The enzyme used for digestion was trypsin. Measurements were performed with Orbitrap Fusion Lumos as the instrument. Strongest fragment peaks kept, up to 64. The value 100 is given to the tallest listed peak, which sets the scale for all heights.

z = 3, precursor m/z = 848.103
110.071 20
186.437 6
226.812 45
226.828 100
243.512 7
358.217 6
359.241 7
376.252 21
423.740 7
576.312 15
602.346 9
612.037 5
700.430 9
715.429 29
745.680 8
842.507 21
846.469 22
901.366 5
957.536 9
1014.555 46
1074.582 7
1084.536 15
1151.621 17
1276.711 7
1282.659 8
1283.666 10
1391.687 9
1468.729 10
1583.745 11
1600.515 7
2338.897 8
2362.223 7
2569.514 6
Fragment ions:
  359.241 y3 +AIR
  700.430 y6 +LVE
  842.507 y8 +AA
  957.536 y9 +D
  1014.555 y10 +G
  1151.621 y11 +H
  576.312 y11(2+)
  1282.659 y12 +M
  1468.729 y14 +GE
  1583.745 y15 +D
  376.252 b1 +(tmtpro)-A
  602.346 b3 +PE
  715.429 b4 +L
  846.469 b5 +M
  1074.582 b7 +ID
  1391.687 b10 +GEM
  358.217 internal LMI
  110.071 imm. H
  1283.666 y12 isotope
Leading candidate: (tmtpro)-APELMIDGEMHGDAALVEAIR (prob. 0.99)
Calculated monoisotopic mass: 2541.2892 Da
Matched intensity: 55%
Cleavages seen: 13 of 20
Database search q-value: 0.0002
Precursor neutral mass: 2541.287 Da
Residues the ladder does not order: P2-E3, G8-E9, L16-E18, A19-R21